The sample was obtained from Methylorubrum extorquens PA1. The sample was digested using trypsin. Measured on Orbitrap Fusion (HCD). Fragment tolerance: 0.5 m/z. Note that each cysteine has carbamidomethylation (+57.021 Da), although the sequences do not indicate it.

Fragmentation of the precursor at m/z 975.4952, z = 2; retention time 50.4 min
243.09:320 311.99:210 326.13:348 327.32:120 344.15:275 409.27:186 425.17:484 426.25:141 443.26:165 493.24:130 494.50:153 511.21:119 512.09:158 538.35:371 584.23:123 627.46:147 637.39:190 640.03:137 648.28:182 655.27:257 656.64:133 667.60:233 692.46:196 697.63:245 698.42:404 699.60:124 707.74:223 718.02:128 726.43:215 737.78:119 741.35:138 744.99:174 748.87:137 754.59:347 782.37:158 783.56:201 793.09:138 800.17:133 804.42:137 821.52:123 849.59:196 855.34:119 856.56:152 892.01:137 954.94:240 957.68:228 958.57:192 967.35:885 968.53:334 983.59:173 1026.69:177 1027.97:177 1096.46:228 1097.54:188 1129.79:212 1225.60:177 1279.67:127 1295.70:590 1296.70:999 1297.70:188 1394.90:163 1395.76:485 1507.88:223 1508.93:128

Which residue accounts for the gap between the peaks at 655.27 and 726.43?
The observed gap, 71.16, agrees with the residue mass of alanine (A), 71.04.

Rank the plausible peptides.
LETVLVAQEGKDEESFR, probability 99%

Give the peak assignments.
  409.27 y3
  782.37 y6
  967.35 y8
  1096.46 y9
  1295.70 y11
  648.28 y11^2
  1507.88 y13
  754.59 y13^2
  243.09 b2
  344.15 b3
  443.26 b4
  655.27 b6
  726.43 b7
  983.59 b9
  326.13 b3-18
  425.17 b4-18
  637.39 b6-18
  1395.76 b13-17
  627.46 a6
  538.35 y4 or b5-18
  426.25 b4-18 13C
  968.53 y8 13C
  1097.54 y9 13C
  1508.93 y13 13C